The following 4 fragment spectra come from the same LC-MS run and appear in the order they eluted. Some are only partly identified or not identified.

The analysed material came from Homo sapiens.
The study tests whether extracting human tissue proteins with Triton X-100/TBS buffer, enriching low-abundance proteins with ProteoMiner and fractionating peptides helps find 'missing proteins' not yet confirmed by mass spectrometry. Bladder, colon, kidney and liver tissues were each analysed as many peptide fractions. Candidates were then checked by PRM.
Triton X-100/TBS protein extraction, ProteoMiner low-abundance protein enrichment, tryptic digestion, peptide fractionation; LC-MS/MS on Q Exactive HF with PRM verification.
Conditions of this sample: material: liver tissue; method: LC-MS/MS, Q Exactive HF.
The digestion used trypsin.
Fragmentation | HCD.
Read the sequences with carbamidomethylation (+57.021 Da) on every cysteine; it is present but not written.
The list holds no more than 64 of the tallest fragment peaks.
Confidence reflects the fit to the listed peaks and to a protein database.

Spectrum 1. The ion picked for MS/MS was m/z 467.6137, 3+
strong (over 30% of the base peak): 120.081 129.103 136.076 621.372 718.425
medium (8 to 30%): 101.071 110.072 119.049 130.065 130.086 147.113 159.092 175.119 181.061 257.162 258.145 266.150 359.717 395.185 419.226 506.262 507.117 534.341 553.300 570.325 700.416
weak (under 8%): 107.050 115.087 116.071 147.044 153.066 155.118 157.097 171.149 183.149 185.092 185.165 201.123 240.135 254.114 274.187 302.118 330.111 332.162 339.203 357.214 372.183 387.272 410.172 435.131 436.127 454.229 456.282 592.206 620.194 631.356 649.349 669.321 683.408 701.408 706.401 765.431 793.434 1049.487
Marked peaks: y1 +R = 175.12; y2 +V = 274.19; y3 +I = 387.27; y4 +F = 534.34; y5 +S = 621.37; y6 +P = 718.43; y6++ = 359.72; b2 +KQ(+0.98) = 258.15; b3 +V = 357.21; b4 +V = 456.28; b5 +N = 570.33; b6 +I = 683.41; y2-NH3 = 257.16; y6-H2O = 700.42; b2-H2O = 240.14; b3-H2O = 339.20; b5-NH3 = 553.30; internal PSF = 332.16; immonium F = 120.08
Rank 1: KQ(+0.98)VVNIPSFIVR
Conf.: confident, 99%
Explained intensity: 36%
Observed mass: 1399.819 Da

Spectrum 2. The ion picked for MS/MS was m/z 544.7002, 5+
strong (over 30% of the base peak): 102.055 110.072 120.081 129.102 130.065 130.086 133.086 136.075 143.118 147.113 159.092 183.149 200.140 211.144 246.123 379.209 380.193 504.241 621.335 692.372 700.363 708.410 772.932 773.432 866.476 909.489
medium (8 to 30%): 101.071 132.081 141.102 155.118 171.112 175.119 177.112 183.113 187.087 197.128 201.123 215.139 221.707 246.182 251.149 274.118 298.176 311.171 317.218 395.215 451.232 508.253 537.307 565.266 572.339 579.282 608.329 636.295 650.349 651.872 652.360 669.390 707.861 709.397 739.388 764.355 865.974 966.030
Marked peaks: y1 +K = 147.11; y2 +V = 246.18; y3 +A = 317.22; y5 +GY = 537.31; y6 +Y = 700.36; y11++ = 651.87; y12++ +L = 708.41; y13++ +E = 772.93; y14++ +W = 865.97; y15++ +S = 909.49; y16++ +L = 966.03; b3 +LQ(+0.98)H = 380.19; b5 +IQ = 621.34; b5++ = 311.17; b6 +A = 692.37; b7++ +P = 395.22; y1-H2O = 129.10; y1-NH3 = 130.09; a2 = 215.14; internal PLS = 298.18; internal HIQ = 379.21; internal Q(+0.98)HIQ = 508.25; immonium Q = 101.07; immonium E = 102.06; immonium H = 110.07; immonium Y = 136.08; immonium W = 159.09; y13++ isotope = 773.43; y14++ isotope = 866.48
Rank 1: LQ(+0.98)HIQAPLSWELVRPHIYGYAVK
Conf.: possible, 55%
Could also be: LQHIQ(+0.98)APLSWELVRPHIYGYAVK (possible, 45%)
Too few site-determining ions to place the modification firmly.
Observed mass: 2718.465 Da

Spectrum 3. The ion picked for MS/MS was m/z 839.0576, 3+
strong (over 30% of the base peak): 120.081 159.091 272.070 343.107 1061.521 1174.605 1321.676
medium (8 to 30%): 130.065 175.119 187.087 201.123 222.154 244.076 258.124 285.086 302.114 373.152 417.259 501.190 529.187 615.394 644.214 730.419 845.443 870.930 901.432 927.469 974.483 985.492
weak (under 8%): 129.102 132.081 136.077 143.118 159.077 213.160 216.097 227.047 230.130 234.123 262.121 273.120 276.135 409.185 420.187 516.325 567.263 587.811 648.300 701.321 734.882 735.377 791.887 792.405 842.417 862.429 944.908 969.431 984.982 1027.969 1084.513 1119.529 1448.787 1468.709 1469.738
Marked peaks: y1 +R = 175.12; y3 +NK = 417.26; y4 +V = 516.33; y5 +V = 615.39; y6 +D = 730.42; y7 +D = 845.44; y8 +E = 974.48; y9 +S = 1061.52; y10 +L = 1174.61; y10++ = 587.81; y11 +F = 1321.68; y12++ +F = 734.88; y13++ +N = 791.89; y14++ +T = 842.42; y15++ +G = 870.93; y16++ +L = 927.47; y17++ +D = 984.98; y15-NH3++ = 862.43; b2-H2O = 272.07; b3-H2O = 343.11; b4-H2O = 529.19; b5-H2O = 644.21; internal GT = 159.08; internal LS = 201.12; internal TN = 216.10; internal AW-CO = 230.13; internal NF-CO = 234.12; internal AW = 258.12; internal NF = 262.12; internal GTN = 273.12; internal WD = 302.11; internal AWD = 373.15; internal NFF = 409.19; internal GTNF = 420.19; immonium F = 120.08; immonium W = 159.09
Rank 1: Q(+0.98)CAWDLGTNFFLSEDDVVNKR
Conf.: unlikely, 35%
Could also be: CQ(+0.98)AWDLGTNFFLSEDDVVNKR (unlikely, 20%); CQAWDLGTNFFLSEDDVVNKR picked at isotope +1 (unlikely, 15%); something else (unlikely, 30%)
Observed mass: 2514.151 Da

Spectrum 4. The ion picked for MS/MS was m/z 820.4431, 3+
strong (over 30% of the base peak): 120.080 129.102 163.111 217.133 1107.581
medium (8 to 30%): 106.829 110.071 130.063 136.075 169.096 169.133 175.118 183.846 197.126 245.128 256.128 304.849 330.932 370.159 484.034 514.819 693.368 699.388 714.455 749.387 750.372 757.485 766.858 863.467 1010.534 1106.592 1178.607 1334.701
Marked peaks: y1 +R = 175.12; y5 = 693.37; y6 +G = 750.37; y7 +I = 863.47; y8 +F = 1010.53; y9 +P = 1107.58; y10 +A = 1178.61; y12 +GV = 1334.70; b3-H2O = 256.13; internal AP = 169.10; internal PV-CO = 169.13; internal PV = 197.13; internal PF-CO = 217.13; internal PF = 245.13; immonium F = 120.08
Rank 1: ATTPVIMVGPGTGVAPFIGFIQ(+0.98)ER
Conf.: probable, 90%
Explained intensity: 57%
Observed mass: 2458.307 Da